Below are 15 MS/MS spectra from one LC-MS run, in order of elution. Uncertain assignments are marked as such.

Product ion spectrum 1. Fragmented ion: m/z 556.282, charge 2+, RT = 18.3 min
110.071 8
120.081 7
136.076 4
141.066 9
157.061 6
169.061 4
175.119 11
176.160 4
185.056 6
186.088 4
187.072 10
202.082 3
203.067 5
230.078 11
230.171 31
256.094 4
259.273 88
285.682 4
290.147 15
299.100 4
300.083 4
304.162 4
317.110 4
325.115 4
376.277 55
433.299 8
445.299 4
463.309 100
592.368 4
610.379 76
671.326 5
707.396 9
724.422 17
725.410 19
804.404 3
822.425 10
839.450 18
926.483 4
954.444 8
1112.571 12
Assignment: (+229.16)-TTFQN(+0.98)DR
Assignment confidence: doubtful
Peak assignments:
120.08 imm(F)
175.12 y1
230.17 intact tag
290.15 y2
707.40 b4
804.40 b5-H2O
822.43 b5

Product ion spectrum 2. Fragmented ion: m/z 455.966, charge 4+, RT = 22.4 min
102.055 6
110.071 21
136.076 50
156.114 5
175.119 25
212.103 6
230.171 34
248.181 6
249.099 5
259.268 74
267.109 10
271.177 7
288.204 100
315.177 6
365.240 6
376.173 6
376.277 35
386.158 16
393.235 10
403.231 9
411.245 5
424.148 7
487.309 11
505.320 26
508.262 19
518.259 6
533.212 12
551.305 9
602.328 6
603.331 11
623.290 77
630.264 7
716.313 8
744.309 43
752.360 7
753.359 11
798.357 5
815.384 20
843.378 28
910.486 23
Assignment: HEHEPNVYYM(+15.99)EK(+229.16)
Assignment confidence: confident
Modifications: oxidation on M10 and a TMT 6/10/11-plex tag on K12
Peak assignments:
102.06 imm(E)
110.07 imm(H)
136.08 imm(Y)
230.17 intact tag
249.10 b2-H2O
267.11 b2
376.17 a3
376.28 y1
386.16 b3-H2O
487.31 y2-H2O
505.32 y2
533.21 b4
630.26 b5
716.31 a6
744.31 b6
815.38 a7
843.38 b7

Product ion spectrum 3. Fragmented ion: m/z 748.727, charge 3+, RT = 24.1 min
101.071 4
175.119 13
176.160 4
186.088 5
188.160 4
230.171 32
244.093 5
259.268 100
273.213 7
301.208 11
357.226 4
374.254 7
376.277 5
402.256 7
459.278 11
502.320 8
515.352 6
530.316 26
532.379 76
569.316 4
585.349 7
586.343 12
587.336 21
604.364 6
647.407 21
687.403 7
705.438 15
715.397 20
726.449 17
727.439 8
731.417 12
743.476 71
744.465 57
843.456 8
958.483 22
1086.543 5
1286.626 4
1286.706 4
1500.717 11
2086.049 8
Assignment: (+229.16)-ATGAGQQDQAEVDPN(+0.98)K(+229.16)R
Assignment confidence: confident
Modifications: a TMT 6/10/11-plex tag on the N-terminus, deamidation on N15 and a TMT 6/10/11-plex tag on K16
Peak assignments:
101.07 imm(Q)
175.12 y1
186.09 int. GQ
230.17 intact tag
244.09 int. QD
273.21 a1
301.21 b1
402.26 b2
459.28 b3
502.32 a4
515.35 y2-NH3
530.32 b4
532.38 y2
587.34 b5
647.41 y3
687.40 a6
715.40 b6
726.45 y4-H2O
727.44 y4-NH3
744.47 y4
843.46 b7
958.48 b8
1086.54 b9
1286.63 b11
1286.71 y9
1500.72 b13

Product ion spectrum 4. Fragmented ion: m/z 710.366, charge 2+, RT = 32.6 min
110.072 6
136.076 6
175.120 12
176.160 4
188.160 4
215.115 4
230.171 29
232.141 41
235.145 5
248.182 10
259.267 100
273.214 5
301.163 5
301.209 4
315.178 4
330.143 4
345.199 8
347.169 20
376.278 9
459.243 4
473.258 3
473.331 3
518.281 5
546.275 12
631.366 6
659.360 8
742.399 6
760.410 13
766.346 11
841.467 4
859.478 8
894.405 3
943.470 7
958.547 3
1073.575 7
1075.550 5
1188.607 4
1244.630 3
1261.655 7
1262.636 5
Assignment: (+229.16)-DNSITVVDN(+0.98)GR
Assignment confidence: confident
Modifications: a TMT 6/10/11-plex tag on the N-terminus and deamidation on N9
Peak assignments:
175.12 y1
215.12 y2-NH3
230.17 intact tag
232.14 y2
330.14 y3-NH3
345.20 b1
347.17 y3
459.24 b2
518.28 a3
546.28 b3
631.37 a4
659.36 b4
742.40 b5-H2O
760.41 b5
841.47 b6-H2O
859.48 b6
958.55 b7
1073.58 b8
1075.55 y10
1188.61 b9

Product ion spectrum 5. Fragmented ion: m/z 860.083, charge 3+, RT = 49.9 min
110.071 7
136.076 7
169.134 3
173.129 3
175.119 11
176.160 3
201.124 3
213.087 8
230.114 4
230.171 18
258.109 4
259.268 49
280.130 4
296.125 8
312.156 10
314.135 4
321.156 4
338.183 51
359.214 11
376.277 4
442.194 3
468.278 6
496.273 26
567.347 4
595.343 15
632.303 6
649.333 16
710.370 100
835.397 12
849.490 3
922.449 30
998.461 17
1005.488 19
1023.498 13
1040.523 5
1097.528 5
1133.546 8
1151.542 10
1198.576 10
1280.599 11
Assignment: (+229.16)-EHVDPDTQEVTVYGEPVDYR with an M+1 precursor
Assignment confidence: confident
Modifications: a TMT 6/10/11-plex tag on the N-terminus
Peak assignments:
110.07 imm(H)
136.08 imm(Y)
173.13 int. VT-CO
175.12 y1
201.12 int. VT
213.09 int. DP
230.11 int. TQ
230.17 intact tag
258.11 int. QE
296.13 int. PDT-H2O
312.16 int. VDP
314.14 int. PDT
321.16 y2-NH3
338.18 y2
359.21 b1
442.19 int. PDTQ
468.28 a2
496.27 b2
567.35 a3
595.34 b3
632.30 y5-NH3
649.33 y5
710.37 b4
835.40 y7
922.45 b6
998.46 y8
1005.49 b7-H2O
1023.50 b7
1097.53 y9
1133.55 b8-H2O
1198.58 y10
1280.60 b9

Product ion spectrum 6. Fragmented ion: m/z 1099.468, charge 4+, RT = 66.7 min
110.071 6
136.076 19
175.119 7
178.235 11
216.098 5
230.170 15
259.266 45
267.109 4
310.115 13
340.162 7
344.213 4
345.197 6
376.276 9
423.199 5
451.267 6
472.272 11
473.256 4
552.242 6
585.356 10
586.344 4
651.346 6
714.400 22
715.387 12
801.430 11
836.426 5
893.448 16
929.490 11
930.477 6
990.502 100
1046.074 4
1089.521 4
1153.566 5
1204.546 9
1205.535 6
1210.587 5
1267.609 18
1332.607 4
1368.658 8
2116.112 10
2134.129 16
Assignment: (+229.16)-NQLESQC(+57.02)DQSNDN(+0.98)GEM(+15.99)GAYFGYSGQTGGYPGGQAEYLR
Assignment confidence: leaning
Also possible: (+229.16)-NQLESQC(+57.02)DQSN(+0.98)DNGEM(+15.99)GAYFGYSGQTGGYPGGQAEYLR - doubtful
Peak assignments, assuming the first:
136.08 imm(Y)
175.12 y1
216.10 int. SQ
230.17 intact tag
340.16 int. PGGQ
344.21 b1
451.27 y3
472.27 b2
585.36 b3
651.35 y5
714.40 b4
801.43 b5
836.43 y7
893.45 y8
929.49 b6
990.50 y9
1089.52 b7
1153.57 y10
1204.55 b8
1210.59 y11
1267.61 y12
1332.61 b9
1368.66 y13

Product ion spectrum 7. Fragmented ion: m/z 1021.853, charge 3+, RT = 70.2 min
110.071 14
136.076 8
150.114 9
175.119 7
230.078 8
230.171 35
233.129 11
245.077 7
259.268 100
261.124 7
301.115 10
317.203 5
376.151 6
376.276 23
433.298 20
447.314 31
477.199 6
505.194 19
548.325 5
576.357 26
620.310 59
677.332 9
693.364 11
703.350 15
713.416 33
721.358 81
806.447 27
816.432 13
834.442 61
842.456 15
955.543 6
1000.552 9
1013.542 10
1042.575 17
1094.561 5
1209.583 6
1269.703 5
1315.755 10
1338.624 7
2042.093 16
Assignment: (+229.16)-STSDTIPYN(+0.98)EILNDNISLEHEAK(+229.16) with an M+1 precursor
Assignment confidence: tentative
Also possible: (+229.16)-STSDTIPYN(+0.98)EILN(+0.98)DNISLEHEAK(+229.16) - doubtful
Peak assignments, assuming the first:
110.07 imm(H)
136.08 imm(Y)
230.08 int. ND
230.17 intact tag
233.13 int. PY-CO
245.08 int. N(+0.98)E
261.12 int. PY
317.20 b1
376.15 int. PYN(+0.98)
376.28 y1
447.31 y2
505.19 int. PYN(+0.98)E
576.36 y3
620.31 b4
693.36 a5
703.35 b5-H2O
713.42 y4
721.36 b5
806.45 a6
816.43 b6-H2O
834.44 b6
842.46 y5
955.54 y6
1042.58 y7
1094.56 b8
1209.58 b9
1269.70 y9
1338.62 b10

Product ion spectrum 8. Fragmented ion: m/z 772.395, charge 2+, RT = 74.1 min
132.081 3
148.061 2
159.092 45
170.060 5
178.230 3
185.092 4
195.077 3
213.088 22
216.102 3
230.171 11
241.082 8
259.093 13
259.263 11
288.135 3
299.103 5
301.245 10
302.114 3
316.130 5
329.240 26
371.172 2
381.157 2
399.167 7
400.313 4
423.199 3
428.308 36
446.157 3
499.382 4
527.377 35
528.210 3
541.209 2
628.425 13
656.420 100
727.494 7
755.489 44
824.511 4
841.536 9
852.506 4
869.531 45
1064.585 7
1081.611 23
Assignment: (+229.16)-VVVEVNPDWEE
Assignment confidence: confident
Modifications: a TMT 6/10/11-plex tag on the N-terminus | Peptide ends: one end was not made by the enzyme
Peak assignments:
148.06 y1
159.09 imm(W)
185.09 int. PD-CO
213.09 int. PD
230.17 intact tag
259.09 y2-H2O
288.14 int. WE-CO
301.25 a1
302.11 int. DW
316.13 int. WE
329.24 b1
399.17 int. PDW
400.31 a2
428.31 b2
499.38 a3
527.38 b3
528.21 int. PDWE
628.43 a4
656.42 b4
727.49 a5
755.49 b5
841.54 a6
852.51 b6-NH3
869.53 b6
1064.59 b8-NH3
1081.61 b8

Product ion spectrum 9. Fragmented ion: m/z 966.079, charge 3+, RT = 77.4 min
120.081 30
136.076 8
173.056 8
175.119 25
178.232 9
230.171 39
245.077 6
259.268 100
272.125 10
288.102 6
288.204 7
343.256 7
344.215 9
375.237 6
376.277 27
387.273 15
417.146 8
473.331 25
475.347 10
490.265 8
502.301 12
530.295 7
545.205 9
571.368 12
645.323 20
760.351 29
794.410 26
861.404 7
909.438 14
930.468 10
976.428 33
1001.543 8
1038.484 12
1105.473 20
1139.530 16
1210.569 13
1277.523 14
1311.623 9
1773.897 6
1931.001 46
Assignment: (+229.16)-NWDDTDEN(+0.98)GFC(+57.02)TATEDYEDVIR with an M+1 precursor
Assignment confidence: fairly confident
Also possible: (+229.16)-NWDDTDENGFC(+57.02)TATEDYEDVIR with an M+2 precursor - doubtful
Modifications: a TMT 6/10/11-plex tag on the N-terminus, deamidation on N8 and carbamidomethylation on C11
Peak assignments, assuming the first:
120.08 imm(F)
136.08 imm(Y)
173.06 int. N(+0.98)G
175.12 y1
230.17 intact tag
245.08 int. DE
288.20 y2
344.22 b1
387.27 y3
417.15 int. WDD
502.30 y4
530.30 b2
645.32 b3
760.35 b4
794.41 y6
861.40 b5
909.44 y7
976.43 b6
1038.48 y8
1105.47 b7
1139.53 y9
1210.57 y10
1277.52 b9
1311.62 y11

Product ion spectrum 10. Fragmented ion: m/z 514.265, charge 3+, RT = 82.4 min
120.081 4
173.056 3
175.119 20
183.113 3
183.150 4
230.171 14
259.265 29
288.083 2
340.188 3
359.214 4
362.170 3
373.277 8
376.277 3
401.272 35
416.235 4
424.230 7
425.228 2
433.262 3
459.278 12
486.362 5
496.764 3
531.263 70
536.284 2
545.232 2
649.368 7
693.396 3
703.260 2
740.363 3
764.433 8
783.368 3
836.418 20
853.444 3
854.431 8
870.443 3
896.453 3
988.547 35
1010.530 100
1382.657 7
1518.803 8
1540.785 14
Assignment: (+229.16)-EGDPLEIFVDR plus a sodium ion in place of a proton (+21.982 Da), site not determined
Assignment confidence: fairly confident
Peak assignments:
120.08 imm(F)
173.06 int. GD
175.12 y1
230.17 intact tag
359.21 b1
362.17 int. PLE(+21.98)
416.24 b2
496.76 y8-H2O^2+
531.26 b3
536.28 y4
649.37 y5
783.37 y6-NH3
896.45 y7-NH3
1010.53 y8
1540.79 parent

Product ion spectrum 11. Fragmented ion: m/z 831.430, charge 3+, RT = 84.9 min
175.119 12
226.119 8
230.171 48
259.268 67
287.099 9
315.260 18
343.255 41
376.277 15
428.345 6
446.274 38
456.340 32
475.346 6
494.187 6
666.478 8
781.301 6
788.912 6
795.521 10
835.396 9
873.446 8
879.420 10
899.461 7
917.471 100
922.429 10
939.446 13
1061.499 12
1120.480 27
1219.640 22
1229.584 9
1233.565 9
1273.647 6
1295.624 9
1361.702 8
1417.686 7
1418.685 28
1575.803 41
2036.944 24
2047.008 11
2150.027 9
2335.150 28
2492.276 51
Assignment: (+229.16)-LLPLESAEDAAVDPSTADLTGR, carrying a sodium ion in place of a proton (+21.982 Da) at an undetermined site
Assignment confidence: tentative
Peak assignments:
175.12 y1
230.17 intact tag
315.26 a1
343.26 b1
428.35 a2
446.27 y4
456.34 b2
666.48 b4
795.52 b5
899.46 y9-H2O
917.47 y9
1219.64 b9
1273.65 y13
1575.80 b13
2036.94 y20
2047.01 b18
2150.03 y21
2492.28 parent

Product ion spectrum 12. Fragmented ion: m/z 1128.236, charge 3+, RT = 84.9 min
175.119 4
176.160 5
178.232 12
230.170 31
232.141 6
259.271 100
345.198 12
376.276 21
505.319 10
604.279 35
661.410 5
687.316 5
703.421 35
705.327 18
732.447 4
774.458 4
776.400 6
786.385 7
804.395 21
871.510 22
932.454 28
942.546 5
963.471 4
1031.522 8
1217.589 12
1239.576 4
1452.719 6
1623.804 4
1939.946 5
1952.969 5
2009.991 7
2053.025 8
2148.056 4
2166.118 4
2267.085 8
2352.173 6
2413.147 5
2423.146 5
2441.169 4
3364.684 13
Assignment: (+229.16)-DSGDTVQVGEIIGTISEGAGESSAPAPTEK(+229.16) and a sodium ion in place of a proton (+21.982 Da), position not fixed by the fragments
Assignment confidence: fairly confident
Peak assignments:
230.17 intact tag
345.20 b1
376.28 y1
505.32 y2
604.28 b4
687.32 b5-H2O
703.42 y4
705.33 b5
774.46 y5
776.40 a6
786.39 b6-H2O
804.40 b6
871.51 y6
932.45 b7
942.55 y7
1031.52 b8
1217.59 b10
1939.95 y18
1952.97 b17
2009.99 b18
2053.03 y19
2166.12 y20
2267.09 b21
2352.17 y22
2413.15 a23
2423.15 b23-H2O
2441.17 b23

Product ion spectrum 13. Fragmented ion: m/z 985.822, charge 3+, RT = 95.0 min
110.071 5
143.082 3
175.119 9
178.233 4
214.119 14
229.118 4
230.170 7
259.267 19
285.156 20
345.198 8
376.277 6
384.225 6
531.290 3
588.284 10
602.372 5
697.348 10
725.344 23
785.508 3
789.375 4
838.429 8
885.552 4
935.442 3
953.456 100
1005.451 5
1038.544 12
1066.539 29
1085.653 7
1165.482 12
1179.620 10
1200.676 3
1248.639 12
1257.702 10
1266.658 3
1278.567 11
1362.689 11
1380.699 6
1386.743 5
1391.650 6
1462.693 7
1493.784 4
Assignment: (+229.16)-N(+0.98)NEHLDILSNIAIIC(+57.02)SEEENIER
Assignment confidence: confident
Modifications: a TMT 6/10/11-plex tag on the N-terminus, deamidation on N1 and carbamidomethylation on C15
Peak assignments:
110.07 imm(H)
175.12 y1
229.12 int. LD
230.17 intact tag
345.20 b1
531.29 y4
588.28 b3
697.35 a4
725.34 b4
789.38 y6
838.43 b5
935.44 b6-H2O
953.46 b6
1005.45 y8
1038.54 a7
1066.54 b7
1165.48 y9
1179.62 b8
1248.64 b9-H2O
1266.66 b9
1278.57 y10
1362.69 b10-H2O
1380.70 b10
1391.65 y11
1462.69 y12
1493.78 b11

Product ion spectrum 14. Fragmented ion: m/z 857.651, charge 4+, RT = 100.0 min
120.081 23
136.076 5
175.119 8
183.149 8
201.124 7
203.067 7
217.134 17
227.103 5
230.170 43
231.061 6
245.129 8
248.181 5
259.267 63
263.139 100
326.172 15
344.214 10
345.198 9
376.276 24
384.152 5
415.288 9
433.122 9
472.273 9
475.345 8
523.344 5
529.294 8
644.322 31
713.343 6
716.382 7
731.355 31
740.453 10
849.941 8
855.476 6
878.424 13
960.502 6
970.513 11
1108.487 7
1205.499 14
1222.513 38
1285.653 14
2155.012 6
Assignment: (+229.16)-NQGN(+0.98)SFNDDPFAN(+0.98)DGK(+229.16)PIDISDDDLPF
Assignment confidence: leaning
Also possible: (+229.16)-NQGN(+0.98)SFNDDPFANDGK(+229.16)PIDISDDDLPF with an M+1 precursor - doubtful; (+229.16)-NQGN(+0.98)SFN(+0.98)DDPFANDGK(+229.16)PIDISDDDLPF - doubtful
Peak assignments, assuming the first:
120.08 imm(F)
201.12 int. IS
203.07 int. N(+0.98)S
230.17 intact tag
231.06 int. DD
245.13 y2-H2O
263.14 y2
326.17 int. PID
344.21 b1
415.29 int. GK(+229.16)
433.12 int. SDDD
472.27 b2
529.29 b3
644.32 b4
713.34 b5-H2O
731.36 b5
878.42 b6
1205.50 b9-NH3
1222.51 b9

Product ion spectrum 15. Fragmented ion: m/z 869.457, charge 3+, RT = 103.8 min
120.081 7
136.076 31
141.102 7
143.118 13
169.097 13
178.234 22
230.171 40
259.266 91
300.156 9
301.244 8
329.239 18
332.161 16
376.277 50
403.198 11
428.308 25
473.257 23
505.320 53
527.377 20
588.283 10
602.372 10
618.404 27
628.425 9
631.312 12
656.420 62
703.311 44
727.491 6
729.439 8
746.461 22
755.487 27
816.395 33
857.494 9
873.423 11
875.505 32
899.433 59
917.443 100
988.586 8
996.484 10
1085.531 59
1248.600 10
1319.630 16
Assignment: (+229.16)-GAN(+0.98)DDITPAYALN(+0.98)ALEQIEK(+229.16)
Assignment confidence: fairly confident
Also possible: (+229.16)-GAN(+0.98)DDITPAYALNALEQIEK(+229.16) with an M+1 precursor - doubtful
Modifications: a TMT 6/10/11-plex tag on the N-terminus, deamidation on N3, deamidation on N13 and a TMT 6/10/11-plex tag on K20
Peak assignments, assuming the first:
136.08 imm(Y)
141.10 int. PA-CO
169.10 int. PA
230.17 intact tag
300.16 int. ALN(+0.98)
332.16 int. PAY
376.28 y1
403.20 int. PAYA
473.26 b3
505.32 y2
588.28 b4
618.40 y3
631.31 int. PAYALN(+0.98)
703.31 b5
729.44 y4-NH3
746.46 y4
816.40 b6
857.49 y5-H2O
875.51 y5
899.43 b7-H2O
917.44 b7
988.59 y6
996.48 b8-H2O
1085.53 b9
1248.60 b10
1319.63 b11

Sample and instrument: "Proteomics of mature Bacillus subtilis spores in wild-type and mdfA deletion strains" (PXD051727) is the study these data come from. Organism: Bacillus subtilis PY79. Conditions of this sample: strain: PY79; material: mature spores; extract: high pH reversed-phase peptide fraction; fraction: 1. Protease used: trypsin. Spectrometer: Orbitrap Fusion.